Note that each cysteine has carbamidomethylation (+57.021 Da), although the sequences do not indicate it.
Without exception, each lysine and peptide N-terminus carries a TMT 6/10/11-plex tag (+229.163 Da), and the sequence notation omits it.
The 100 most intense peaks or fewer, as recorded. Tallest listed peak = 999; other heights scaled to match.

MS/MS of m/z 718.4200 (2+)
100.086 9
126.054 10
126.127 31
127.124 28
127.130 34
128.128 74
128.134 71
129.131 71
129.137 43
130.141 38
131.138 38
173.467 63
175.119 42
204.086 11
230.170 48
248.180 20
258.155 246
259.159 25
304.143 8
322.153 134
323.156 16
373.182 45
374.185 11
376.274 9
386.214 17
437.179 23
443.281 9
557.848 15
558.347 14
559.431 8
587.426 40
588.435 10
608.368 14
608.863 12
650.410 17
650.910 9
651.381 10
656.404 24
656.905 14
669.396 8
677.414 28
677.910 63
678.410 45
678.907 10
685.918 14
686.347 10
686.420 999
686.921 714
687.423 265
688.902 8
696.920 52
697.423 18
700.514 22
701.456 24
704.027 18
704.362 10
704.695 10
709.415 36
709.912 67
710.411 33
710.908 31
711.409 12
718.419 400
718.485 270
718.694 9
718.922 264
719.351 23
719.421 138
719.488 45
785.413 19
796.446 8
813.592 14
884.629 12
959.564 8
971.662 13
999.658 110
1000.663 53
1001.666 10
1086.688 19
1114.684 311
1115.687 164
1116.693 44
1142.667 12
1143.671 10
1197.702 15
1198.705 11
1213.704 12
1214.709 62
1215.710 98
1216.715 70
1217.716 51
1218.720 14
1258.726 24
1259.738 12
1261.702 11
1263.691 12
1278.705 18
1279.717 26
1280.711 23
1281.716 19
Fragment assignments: 686.420 = prec-CH4SO^2+, 686.921 = prec-CH4SO^2+ 13C, 718.419 = prec^2+, 1114.684 = b6, 687.423 = prec-CH4SO^2+ 13C2, 718.922 = prec^2+ 13C, 258.155 = y2-CH4SO, 1115.687 = b6 13C, 719.421 = prec^2+ 13C2, 322.153 = y2, 999.658 = b5, 128.128 = reporter, 128.134 = reporter, 129.131 = reporter, 709.912 = prec-NH3^2+, 1000.663 = b5 13C, 230.170 = intact tag, 373.182 = y3-CH4SO, 1116.693 = b6 13C2, 129.137 = reporter, 175.119 = y1, 587.426 = b1, 130.141 = reporter, 131.138 = reporter, 709.415 = prec-H2O^2+, 127.130 = reporter, 710.411 = prec-NH3^2+ 13C, 710.908 = prec-NH3^2+ 13C2, 126.127 = reporter, 127.124 = reporter, 259.159 = y2-CH4SO 13C, 437.179 = y3, 700.514 = b2, 785.413 = y7-CH4SO, 1086.688 = a6, 323.156 = y2 13C, 557.848 = b6^2+, 558.347 = b6^2+ 13C, 813.592 = b3, 971.662 = a5, 711.409 = prec-NH3^2+ 13C3, 884.629 = b4, 374.185 = y3-CH4SO 13C, 588.435 = b1 13C, 1001.666 = b5 13C2, 559.431 = a1, 304.143 = y2-H2O
Peptide: KLLADDM(+15.99)R
ID confidence: very strong
Alternatives: none in contention
Modified residues: oxidation on M7
Molecular formula: C56[13C]8H112N14[15N]2O18S
Mass error: -1.1 ppm
Bond coverage: 7 of 7
From protein: SH3b domain-containing protein (CTHT_0004310, G0RZV2)
Neutral mass: 1434.825 Da

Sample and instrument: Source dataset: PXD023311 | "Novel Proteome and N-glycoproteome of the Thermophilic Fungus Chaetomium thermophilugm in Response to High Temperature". Sample: Thermochaetoides thermophila. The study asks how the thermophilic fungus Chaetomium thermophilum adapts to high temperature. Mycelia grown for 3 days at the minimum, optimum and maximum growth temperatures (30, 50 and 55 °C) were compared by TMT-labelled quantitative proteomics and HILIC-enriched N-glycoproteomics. Recorded for this sample: strain: CGMCC 3.17990; material: mycelium; medium: CCM medium; time: 3 days growth; temperature: 30, 50 and 55 °C mixed in one TMT set; fraction: 9. Enzyme used for proteolysis: trypsin. Spectra were acquired by HCD fragmentation; the instrument was Q Exactive Plus.